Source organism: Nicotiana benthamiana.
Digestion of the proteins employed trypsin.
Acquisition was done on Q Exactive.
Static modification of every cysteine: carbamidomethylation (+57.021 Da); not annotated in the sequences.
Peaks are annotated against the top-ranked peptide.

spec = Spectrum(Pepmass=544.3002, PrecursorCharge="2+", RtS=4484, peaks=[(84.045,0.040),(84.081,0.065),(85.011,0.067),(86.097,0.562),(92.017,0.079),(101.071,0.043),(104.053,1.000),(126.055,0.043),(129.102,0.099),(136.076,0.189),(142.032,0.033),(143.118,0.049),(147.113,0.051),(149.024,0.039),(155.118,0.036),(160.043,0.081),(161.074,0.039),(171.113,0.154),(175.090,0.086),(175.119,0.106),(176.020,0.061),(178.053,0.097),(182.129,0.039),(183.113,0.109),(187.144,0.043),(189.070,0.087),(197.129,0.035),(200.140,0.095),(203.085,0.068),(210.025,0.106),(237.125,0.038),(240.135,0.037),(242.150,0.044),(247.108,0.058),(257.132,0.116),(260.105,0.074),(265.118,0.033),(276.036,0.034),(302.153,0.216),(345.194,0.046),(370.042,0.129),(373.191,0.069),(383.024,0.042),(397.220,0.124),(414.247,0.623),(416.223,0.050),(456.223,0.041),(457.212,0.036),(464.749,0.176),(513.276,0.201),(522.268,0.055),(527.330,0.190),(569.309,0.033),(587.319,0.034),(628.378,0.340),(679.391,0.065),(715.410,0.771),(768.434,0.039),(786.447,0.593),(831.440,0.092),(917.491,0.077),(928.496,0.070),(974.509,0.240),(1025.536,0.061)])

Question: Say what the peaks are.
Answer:
175.119 → y1
414.247 → y4
527.330 → y5
628.378 → y6
715.410 → y7
786.447 → y8
917.491 → y9
974.509 → y10
171.113 → b2
302.153 → b3
373.191 → b4
397.220 → y4-NH3
768.434 → y8-H2O
143.118 → a2
345.194 → a4
161.074 → GM-CO internal
175.090 → MA-CO internal
189.070 → GM internal
203.085 → MA internal
240.135 → PAA internal
260.105 → GMA internal
86.097 → imm. L/I
104.053 → imm. M

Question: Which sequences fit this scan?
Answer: LGMASTIPAAR (confidence 99%)

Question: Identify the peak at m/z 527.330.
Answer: The signal at m/z 527.330 corresponds to y5, namely the last 5 residues (IPAAR), charge 1+.

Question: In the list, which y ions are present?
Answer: y1, y4, y5, y6, y7, y8, y9 and y10.

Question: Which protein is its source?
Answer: Small ribosomal subunit protein uS4c (rps4, Q3C1H5, Nicotiana sylvestris), residues 98 to 108.

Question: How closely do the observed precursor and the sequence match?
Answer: Error in ppm: +0.3 (calculated m/z 544.3001).